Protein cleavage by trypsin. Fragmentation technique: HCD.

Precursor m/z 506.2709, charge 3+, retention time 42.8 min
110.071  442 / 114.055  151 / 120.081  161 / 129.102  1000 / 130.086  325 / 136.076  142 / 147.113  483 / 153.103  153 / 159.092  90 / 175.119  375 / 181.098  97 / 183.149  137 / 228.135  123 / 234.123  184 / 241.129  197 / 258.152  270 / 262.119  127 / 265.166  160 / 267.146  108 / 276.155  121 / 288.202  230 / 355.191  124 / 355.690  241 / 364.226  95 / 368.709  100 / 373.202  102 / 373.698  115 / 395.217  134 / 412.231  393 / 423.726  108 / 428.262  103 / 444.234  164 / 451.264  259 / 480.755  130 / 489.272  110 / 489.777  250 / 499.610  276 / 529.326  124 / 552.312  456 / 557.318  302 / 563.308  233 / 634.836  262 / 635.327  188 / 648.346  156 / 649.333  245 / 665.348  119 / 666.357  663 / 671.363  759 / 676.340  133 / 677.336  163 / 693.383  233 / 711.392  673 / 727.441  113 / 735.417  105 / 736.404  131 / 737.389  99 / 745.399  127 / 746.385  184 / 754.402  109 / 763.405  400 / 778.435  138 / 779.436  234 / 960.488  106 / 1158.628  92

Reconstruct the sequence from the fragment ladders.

The precursor sits at m/z 506.2709 with charge 3+, so the neutral mass is 1515.791 Da.

The y ions, taken from the C-terminus, build up from water plus a proton (19.018):
y1 175.119: +156.101 = R
y2 288.202: +113.083 = L/I
y3 451.264: +163.062 = Y
y4 552.312: +101.048 = T
y5 666.357: +114.045 = N
y6 763.405: +97.048 = P
y ion 960.488: +197.083 = an unresolved gap
The gap from the last y ion to the whole peptide (MH+) is 556.31, which corresponds to an unresolved gap

b series, N-terminal residue first, counted from a proton (1.007):
b2 258.152: +257.145 = maybe E + K, or R + T; order not shown
b3 444.234: +186.082 = W
b4 557.318: +113.084 = L/I
b5 671.363: +114.045 = N
b6 754.402: +83.039 = T(-18.01)

Putting the steps together: <257.145>WLNT(-18.01)PNTYLR. This is not a full sequence. Leu and Ile weigh the same, so both are written L.

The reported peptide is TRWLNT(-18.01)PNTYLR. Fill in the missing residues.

The gap of 257.145 is TR, calculated 257.149.
Total: 1515.795 Da calculated, 1515.791 Da from the precursor.

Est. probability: 0.90
Annotated peaks: 671.363 = b5, 666.357 = y5, 552.312 = y4, 763.405 = y6, 175.119 = y1, 557.318 = b4, 258.152 = b2, 451.264 = y3, 649.333 = y5-NH3, 288.202 = y2, 241.129 = b2-NH3, 746.385 = y6-NH3, 444.234 = b3, 648.346 = y5-H2O, 136.076 = imm. Y, 745.399 = y6-H2O, 529.326 = a4, 373.698 = y6-NH3++, 754.402 = b6, 423.726 = y7++, 960.488 = y8, 373.202 = y6-H2O++, 159.092 = imm. W